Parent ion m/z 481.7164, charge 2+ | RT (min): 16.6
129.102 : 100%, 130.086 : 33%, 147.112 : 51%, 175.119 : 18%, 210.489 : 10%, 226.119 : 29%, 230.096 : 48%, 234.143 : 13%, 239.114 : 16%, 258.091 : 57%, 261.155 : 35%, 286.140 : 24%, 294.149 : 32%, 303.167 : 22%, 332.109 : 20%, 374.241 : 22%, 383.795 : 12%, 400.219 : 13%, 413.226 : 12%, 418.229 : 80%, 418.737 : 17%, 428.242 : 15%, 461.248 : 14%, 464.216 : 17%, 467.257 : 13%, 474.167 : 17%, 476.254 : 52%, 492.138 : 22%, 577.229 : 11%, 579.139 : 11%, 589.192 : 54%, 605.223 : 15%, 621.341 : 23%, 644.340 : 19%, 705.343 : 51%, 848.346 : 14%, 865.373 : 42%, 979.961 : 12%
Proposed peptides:
  PC(cam)SEDINK - 99%
PTMs: carbamidomethylation on C2
Error: +0.8 ppm
Protein: NFX1-type zinc finger-containing protein 1-like (LOC113498514, A0A7E5W1E6)
Position in protein: 1308-1315
Protein's organism: Trichoplusia ni
Measured neutral mass: 961.418 Da
Labelled peaks: y1 = 147.112, y2 = 261.155, y3 = 374.241, y6 = 705.343, y7 = 865.373, b2 = 258.091, b4 = 474.167, b5 = 589.192, y1-H2O = 129.102, y1-NH3 = 130.086, y7-NH3 = 848.346, a2 = 230.096, int(SED) = 332.109, int(C(cam)SED) = 492.138

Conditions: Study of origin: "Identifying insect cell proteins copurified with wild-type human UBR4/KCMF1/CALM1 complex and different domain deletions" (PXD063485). Sample organism: Trichoplusia ni. The sample: strain: High Five cells; material: purified recombinant human UBR4/KCMF1/CALM1 complex with copurified insect proteins; extract: HisTrap affinity and size-exclusion purification. Digestion of the proteins employed trypsin. Tandem mass spectra were obtained on Orbitrap Exploris 480 by means of HCD fragmentation.